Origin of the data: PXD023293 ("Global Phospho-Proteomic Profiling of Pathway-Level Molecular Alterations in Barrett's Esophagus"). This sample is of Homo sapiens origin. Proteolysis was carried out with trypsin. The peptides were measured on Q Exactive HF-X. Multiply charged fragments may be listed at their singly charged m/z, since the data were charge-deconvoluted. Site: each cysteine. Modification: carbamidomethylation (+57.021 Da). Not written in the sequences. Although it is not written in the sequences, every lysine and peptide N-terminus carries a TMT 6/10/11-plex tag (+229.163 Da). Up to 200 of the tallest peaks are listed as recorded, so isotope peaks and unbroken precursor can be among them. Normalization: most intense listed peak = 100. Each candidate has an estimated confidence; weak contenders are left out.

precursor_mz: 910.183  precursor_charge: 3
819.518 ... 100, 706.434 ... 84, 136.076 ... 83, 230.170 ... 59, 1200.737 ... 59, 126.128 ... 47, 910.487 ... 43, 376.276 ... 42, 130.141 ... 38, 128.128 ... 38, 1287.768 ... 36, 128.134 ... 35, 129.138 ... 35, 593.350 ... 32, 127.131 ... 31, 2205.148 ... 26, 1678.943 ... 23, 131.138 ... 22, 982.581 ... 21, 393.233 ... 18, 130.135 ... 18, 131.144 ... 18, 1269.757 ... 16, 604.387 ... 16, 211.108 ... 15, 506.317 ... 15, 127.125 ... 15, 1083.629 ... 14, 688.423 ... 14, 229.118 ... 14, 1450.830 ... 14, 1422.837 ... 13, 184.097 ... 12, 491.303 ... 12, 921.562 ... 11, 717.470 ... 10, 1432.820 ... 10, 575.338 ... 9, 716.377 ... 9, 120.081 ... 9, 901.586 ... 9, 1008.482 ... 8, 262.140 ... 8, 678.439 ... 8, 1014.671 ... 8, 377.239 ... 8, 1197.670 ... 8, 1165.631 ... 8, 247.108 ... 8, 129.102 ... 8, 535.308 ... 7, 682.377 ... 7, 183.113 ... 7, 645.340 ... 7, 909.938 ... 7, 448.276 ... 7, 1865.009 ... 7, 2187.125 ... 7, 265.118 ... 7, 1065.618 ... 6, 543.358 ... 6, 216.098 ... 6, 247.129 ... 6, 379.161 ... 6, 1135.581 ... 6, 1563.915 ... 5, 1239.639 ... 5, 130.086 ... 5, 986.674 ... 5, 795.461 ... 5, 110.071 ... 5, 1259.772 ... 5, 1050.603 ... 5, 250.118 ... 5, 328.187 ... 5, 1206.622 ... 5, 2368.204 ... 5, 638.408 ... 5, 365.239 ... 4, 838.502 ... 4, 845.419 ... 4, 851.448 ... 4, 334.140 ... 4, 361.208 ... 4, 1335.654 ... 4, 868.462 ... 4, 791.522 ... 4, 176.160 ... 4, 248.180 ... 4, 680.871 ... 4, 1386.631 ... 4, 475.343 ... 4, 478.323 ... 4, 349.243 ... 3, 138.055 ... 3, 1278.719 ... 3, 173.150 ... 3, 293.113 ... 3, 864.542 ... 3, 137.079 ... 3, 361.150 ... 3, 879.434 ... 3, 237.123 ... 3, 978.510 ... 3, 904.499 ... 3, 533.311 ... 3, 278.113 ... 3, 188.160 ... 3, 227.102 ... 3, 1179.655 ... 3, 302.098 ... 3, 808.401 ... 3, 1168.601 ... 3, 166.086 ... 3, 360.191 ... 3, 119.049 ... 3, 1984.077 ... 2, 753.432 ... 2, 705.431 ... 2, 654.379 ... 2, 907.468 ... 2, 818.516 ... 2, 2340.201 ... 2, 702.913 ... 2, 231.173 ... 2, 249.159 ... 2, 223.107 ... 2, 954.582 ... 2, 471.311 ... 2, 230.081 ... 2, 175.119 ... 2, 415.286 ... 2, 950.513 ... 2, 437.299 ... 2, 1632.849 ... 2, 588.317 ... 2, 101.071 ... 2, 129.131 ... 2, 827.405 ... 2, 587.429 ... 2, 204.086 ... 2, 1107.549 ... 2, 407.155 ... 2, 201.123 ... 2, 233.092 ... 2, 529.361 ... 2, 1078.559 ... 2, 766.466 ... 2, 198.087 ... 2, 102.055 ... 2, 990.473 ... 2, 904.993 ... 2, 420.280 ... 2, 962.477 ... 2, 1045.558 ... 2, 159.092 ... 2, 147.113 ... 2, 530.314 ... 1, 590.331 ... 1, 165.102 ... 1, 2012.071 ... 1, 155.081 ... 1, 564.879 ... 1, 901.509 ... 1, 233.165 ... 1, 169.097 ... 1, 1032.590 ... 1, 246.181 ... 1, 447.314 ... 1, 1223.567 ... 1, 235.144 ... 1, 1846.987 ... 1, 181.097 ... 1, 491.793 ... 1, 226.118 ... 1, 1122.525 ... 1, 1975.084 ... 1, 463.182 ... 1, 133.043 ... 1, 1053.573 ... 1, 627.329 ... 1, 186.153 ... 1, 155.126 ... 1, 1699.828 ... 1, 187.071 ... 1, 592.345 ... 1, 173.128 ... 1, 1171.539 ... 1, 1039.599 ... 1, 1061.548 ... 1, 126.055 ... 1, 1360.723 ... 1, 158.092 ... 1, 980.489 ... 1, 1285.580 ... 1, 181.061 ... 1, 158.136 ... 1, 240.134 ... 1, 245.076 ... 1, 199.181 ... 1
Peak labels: {"376.276": "y(1) +K", "491.303": "y(2) +D", "604.387": "y(3) +L", "717.470": "y(4) +L", "864.542": "y(5) +F", "921.562": "y(6) +G", "1050.603": "y(7) +E", "1165.631": "y(8) +D", "1278.719": "y(9) +L", "587.429": "b(1) +K", "901.586": "b(5)", "1014.671": "b(6) +L", "543.358": "b(7)(2+) +A", "1200.737": "b(8) +D", "1287.768": "b(9) +S", "1450.830": "b(10) +Y", "1563.915": "b(11) +L", "1678.943": "b(12) +D", "904.499": "b(13)(2+) +E", "1865.009": "b(14) +G", "2012.071": "b(15) +F", "1032.590": "y(7)-H2O", "1269.757": "b(9)-H2O", "1432.820": "b(10)-H2O", "1846.987": "b(14)-H2O", "986.674": "a(6)", "1259.772": "a(9)", "1422.837": "a(10)", "1984.077": "a(15)", "302.098": "int(DEG)", "334.140": "int(EGF)", "102.055": "immonium E", "120.081": "immonium F", "136.076": "immonium Y", "230.170": "intact tag", "126.128": "tag reporter", "127.125": "tag reporter", "127.131": "tag reporter", "128.128": "tag reporter", "128.134": "tag reporter", "129.131": "tag reporter", "129.138": "tag reporter", "130.135": "tag reporter", "130.141": "tag reporter", "131.138": "tag reporter", "131.144": "tag reporter", "137.079": "immonium Y iso1", "231.173": "intact tag iso1", "904.993": "b(13)(2+) iso1"}
Best match: KLGGSLADSYLDEGFLLDK
Posterior probability: 99%
Mods: only the fixed ones | Formula: C116[13C]12H205N24[15N]3O37 | Bond coverage: 15 of 18 | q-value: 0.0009 | Taxon: Homo sapiens | Residues whose order the peaks leave open: L2-S5